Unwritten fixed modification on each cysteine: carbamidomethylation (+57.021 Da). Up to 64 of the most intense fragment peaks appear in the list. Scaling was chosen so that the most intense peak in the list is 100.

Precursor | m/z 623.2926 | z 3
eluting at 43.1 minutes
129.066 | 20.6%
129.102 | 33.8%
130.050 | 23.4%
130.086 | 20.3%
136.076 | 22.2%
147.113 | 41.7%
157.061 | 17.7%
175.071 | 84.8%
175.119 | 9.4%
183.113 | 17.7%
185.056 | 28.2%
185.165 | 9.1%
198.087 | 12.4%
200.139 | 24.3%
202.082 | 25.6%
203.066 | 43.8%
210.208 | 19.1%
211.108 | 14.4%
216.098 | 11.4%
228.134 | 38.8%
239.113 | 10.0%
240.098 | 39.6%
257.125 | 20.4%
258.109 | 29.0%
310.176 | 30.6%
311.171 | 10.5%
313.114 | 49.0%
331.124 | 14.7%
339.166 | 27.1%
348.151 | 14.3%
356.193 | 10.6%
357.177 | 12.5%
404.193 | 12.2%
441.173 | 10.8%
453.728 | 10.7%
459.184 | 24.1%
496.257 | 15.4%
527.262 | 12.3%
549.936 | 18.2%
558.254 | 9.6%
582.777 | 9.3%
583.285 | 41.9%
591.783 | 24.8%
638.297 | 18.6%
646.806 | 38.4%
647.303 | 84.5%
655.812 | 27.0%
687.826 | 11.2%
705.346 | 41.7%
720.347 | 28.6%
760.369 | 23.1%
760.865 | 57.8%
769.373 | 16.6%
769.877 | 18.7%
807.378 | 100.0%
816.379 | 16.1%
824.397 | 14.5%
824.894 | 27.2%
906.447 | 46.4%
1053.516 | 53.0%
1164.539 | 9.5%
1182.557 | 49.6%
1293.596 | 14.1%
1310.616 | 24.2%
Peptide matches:
1. DSQQVQEFVSHSWYK - 99%
Elemental formula: C84H118N22O27; Precursor mass error: +1.2 ppm; Bond coverage: 13 of 14; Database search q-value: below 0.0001; Organism: Cupriavidus necator; Observed mass: 1866.856 Da
Ions assigned: 129.102 (y1-H2O), 130.086 (y1-NH3), 136.076 (Imm-Y), 147.113 (y1), 175.071 (a2), 185.056 (b2-H2O), 198.087 (int SQ-H2O), 200.139 (int QV-CO), 203.066 (b2), 216.098 (int SQ), 228.134 (int QV), 240.098 (int QE-H2O), 257.125 (int QQ), 258.109 (int QE), 310.176 (y2), 313.114 (b3-H2O), 331.124 (b3), 339.166 (int VQE-H2O), 356.193 (int QQV), 357.177 (int VQE), 404.193 (y6 2+), 441.173 (b4-H2O), 453.728 (y7 2+), 459.184 (b4), 496.257 (y3), 527.262 (y8 2+), 558.254 (b5), 582.777 (y9-H2O 2+), 583.285 (y4), 591.783 (y9 2+), 646.806 (y10-H2O 2+), 647.303 (y10-NH3 2+), 655.812 (y10 2+), 705.346 (y11 2+), 720.347 (y5), 760.369 (y12-H2O 2+), 760.865 (y12-NH3 2+), 769.373 (y12 2+), 769.877 (y12 2+ 13C), 807.378 (y6), 824.397 (y13-H2O 2+), 824.894 (y13-NH3 2+), 906.447 (y7), 1053.516 (y8), 1164.539 (y9-H2O), 1182.557 (y9), 1293.596 (y10-NH3), 1310.616 (y10)

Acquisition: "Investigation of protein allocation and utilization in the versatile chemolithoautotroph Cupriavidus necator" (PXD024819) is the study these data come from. Taxon: Cupriavidus necator H16. The sample: strain: H16 (DSM 428); genome: GCA_000009285.2; material: whole cells; setting: chemostat steady state; medium: minimal medium, ammonium limitation (fructose carbon source); dilution rate: 0.25 per hour. Cleavage enzyme: trypsin. Mass spectrometer: Q Exactive HF. Fragmentation method: HCD.